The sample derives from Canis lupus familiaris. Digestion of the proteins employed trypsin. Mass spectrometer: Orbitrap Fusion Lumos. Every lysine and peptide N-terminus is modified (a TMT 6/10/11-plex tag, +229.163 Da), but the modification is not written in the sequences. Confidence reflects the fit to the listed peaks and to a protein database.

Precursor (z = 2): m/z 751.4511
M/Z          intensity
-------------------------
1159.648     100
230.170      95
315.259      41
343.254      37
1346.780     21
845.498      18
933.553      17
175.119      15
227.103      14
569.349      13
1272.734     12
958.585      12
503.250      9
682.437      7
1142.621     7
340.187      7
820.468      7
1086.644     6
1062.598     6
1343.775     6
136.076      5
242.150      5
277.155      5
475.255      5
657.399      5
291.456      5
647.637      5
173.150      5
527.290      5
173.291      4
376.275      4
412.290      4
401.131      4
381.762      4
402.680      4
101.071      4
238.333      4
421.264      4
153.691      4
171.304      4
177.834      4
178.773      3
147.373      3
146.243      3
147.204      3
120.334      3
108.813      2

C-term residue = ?
The residue is arginine (R).

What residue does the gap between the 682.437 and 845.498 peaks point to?
Gap 163.061: tyrosine (Y), residue mass 163.063.

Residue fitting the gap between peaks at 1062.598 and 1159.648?
For a gap of 97.050, the match is proline (P), with residue mass 97.053.

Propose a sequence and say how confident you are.
  LPEIYLQLQR 99%

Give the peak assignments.
101.071 immonium Q
136.076 immonium Y
175.119 y1
227.103 internal-PE
230.170 tag ion
242.150 internal-LQ
277.155 internal-IY
315.259 a1
340.187 internal-PEI
343.254 b1
503.250 internal-PEIY
527.290 y4-NH3
569.349 b3
657.399 y5
682.437 b4
820.468 y6
845.498 b5
933.553 y7
958.585 b6
1062.598 y8
1086.644 b7
1142.621 y9-NH3
1159.648 y9

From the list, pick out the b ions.
b1, b3, b4, b5, b6 and b7.